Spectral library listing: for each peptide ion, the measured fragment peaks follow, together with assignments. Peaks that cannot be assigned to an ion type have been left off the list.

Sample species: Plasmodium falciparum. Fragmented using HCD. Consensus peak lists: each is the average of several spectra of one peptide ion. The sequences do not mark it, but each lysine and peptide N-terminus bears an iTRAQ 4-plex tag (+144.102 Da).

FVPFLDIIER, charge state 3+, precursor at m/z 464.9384
145.109 (20) = tag ion
158.093 (13) = y1-NH3
175.120 (65) = y1
264.184 (8) = a1
287.136 (16) = y2-NH3
292.179 (39) = b1
304.163 (24) = y2
363.253 (8) = a2
391.248 (100) = b2
400.220 (10) = y3-NH3
417.247 (64) = y3
473.243 (8) = int(PFLD)
488.301 (12) = b3
530.332 (51) = y4
607.375 (17) = a4
635.370 (39) = b4
645.359 (80) = y5
758.441 (13) = y6
Confidence in the match: near certain

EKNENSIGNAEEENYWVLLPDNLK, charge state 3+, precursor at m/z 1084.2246
136.076 (22) = Y immonium
145.108 (19) = tag ion
159.092 (11) = W immonium
201.087 (4) = int(AE)
213.087 (7) = int(PD)
213.160 (3) = int(VL)
216.098 (6) = int(NE-CO)
226.082 (5) = int(NE-H2O)
241.082 (6) = int(EE-H2O)
244.093 (10) = int(NE)
259.092 (5) = int(EE)
278.113 (4) = int(NY)
286.155 (6) = int(WV)
291.215 (64) = y1
327.130 (13) = int(PDN)
350.150 (4) = int(YW)
404.299 (31) = y2
440.215 (5) = int(LPDN)
486.754 (8) = b6-H2O^2
495.759 (17) = b6^2
518.342 (36) = y3
552.301 (5) = b7^2
580.812 (8) = b8^2
633.370 (10) = y4
637.833 (22) = b9^2
660.394 (6) = b3
673.351 (17) = b10^2
712.410 (4) = y5-H2O
713.400 (6) = y5-NH3
730.422 (100) = y5
737.873 (18) = b11^2
789.437 (9) = b4
793.881 (5) = b12-NH3^2
802.393 (14) = b12^2
843.507 (23) = y6
858.401 (7) = b13-NH3^2
866.916 (13) = b13^2
903.480 (11) = b5
915.427 (9) = b14-NH3^2
923.937 (25) = b14^2
956.591 (20) = y7
972.501 (8) = b6-H2O
990.511 (11) = b6
1005.467 (15) = b15^2
1055.658 (12) = y8
1103.594 (11) = b7
1274.658 (6) = b9
Confidence in the match: near certain